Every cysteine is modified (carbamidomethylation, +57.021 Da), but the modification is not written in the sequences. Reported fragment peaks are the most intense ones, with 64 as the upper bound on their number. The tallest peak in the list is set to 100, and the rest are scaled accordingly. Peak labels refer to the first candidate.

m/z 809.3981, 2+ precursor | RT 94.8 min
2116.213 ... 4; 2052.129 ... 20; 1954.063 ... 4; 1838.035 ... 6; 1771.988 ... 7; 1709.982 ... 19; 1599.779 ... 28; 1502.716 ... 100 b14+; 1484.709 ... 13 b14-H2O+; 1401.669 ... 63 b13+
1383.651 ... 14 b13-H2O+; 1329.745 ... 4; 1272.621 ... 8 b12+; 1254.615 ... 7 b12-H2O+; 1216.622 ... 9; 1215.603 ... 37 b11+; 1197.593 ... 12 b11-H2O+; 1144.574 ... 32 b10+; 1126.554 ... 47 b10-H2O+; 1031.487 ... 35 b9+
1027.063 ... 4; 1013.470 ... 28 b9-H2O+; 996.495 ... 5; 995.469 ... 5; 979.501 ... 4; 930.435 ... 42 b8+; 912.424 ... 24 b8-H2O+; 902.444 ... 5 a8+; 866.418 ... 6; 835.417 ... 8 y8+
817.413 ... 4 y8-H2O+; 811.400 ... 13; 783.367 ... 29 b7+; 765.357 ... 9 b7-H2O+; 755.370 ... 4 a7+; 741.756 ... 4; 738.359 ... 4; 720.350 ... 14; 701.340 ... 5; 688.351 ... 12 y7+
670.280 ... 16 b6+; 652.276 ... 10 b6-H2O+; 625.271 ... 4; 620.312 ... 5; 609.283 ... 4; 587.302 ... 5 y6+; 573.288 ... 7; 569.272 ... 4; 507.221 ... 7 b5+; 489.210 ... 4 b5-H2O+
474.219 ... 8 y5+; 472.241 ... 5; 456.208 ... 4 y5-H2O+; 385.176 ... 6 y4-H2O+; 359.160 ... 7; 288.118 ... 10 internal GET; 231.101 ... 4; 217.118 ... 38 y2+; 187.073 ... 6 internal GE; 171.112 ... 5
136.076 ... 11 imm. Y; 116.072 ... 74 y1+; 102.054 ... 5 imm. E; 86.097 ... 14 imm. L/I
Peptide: TGYGQYLFTLAGETP (firm, 99%)
PTMs: none; Precursor error: +5.8 ppm; Backbone bonds with an ion: 10 of 14; Source protein: Glucose-1-phosphate thymidylyltransferase (rffH, A0A5E7R1Y2); Location: 277-291

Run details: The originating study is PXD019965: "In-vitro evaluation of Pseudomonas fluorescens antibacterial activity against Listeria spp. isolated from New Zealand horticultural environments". Organism of origin: Pseudomonas fluorescens. Pseudomonas fluorescens isolates from an apple packhouse that inhibit Listeria on solid media were profiled by whole-cell lysate proteomics to compare secretion system proteins, especially the type VI secretion system, among strains. Four strains were analysed. Recorded for this sample: material: cells; medium: BHI broth; time: 24 h growth; extract: whole-cell lysate, tryptic digest. Digestion enzyme: trypsin. Spectra were acquired on TripleTOF 6600.